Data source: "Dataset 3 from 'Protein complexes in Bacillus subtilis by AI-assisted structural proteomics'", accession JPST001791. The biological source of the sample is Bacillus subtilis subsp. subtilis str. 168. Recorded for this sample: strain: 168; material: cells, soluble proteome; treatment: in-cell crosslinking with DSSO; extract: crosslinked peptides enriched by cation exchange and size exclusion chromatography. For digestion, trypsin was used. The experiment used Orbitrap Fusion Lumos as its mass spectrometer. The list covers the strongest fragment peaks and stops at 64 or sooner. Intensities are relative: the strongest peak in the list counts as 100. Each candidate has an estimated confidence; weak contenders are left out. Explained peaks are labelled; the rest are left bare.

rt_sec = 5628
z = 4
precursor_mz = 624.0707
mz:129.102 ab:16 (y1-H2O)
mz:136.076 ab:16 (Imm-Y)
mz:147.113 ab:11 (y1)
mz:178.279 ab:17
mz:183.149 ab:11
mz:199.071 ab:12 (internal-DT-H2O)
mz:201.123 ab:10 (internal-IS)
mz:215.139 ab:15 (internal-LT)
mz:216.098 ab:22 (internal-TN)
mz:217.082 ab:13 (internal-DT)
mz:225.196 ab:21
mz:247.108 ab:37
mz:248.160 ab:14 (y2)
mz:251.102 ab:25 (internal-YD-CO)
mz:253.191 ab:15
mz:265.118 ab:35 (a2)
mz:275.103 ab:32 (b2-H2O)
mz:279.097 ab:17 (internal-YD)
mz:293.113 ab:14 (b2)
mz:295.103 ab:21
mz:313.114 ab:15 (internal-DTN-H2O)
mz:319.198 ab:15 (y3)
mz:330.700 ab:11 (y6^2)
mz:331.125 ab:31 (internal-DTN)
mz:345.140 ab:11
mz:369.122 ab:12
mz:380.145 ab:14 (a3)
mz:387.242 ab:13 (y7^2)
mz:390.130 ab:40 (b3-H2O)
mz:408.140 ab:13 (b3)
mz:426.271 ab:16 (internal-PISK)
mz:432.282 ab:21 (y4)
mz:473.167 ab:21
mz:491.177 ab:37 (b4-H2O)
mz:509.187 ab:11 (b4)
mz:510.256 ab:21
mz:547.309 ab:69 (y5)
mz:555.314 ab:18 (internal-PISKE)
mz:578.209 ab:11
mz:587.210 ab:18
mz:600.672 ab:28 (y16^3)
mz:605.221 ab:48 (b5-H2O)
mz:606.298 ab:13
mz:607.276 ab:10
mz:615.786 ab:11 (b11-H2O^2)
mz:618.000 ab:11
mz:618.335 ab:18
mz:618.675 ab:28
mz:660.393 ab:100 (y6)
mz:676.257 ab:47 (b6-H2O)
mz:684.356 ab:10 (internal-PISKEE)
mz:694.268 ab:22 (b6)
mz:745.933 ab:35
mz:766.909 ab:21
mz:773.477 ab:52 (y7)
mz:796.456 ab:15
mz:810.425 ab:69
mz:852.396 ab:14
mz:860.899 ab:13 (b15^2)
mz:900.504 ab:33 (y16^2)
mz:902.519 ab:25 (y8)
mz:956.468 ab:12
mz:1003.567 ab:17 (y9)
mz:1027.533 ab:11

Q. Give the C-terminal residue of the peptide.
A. K (lysine).

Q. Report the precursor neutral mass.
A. 2492.254 Da, which is the difference m/z − 1.00728 multiplied by 4.

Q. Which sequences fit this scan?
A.
* EYDTNAPISKEELTELLDLATK | confident, 99%

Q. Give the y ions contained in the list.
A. y1, y2, y3, y4, y5, y6, y7, y8, y9 and y16.

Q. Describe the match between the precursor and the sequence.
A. Calculation gives m/z 624.0706, hence an error of +0.1 ppm.

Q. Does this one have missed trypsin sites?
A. No cut occurred after K10, so the count is 1.

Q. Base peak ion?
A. m/z 660.393 is identified as y6, representing the last 6 residues (LDLATK), charge 1+.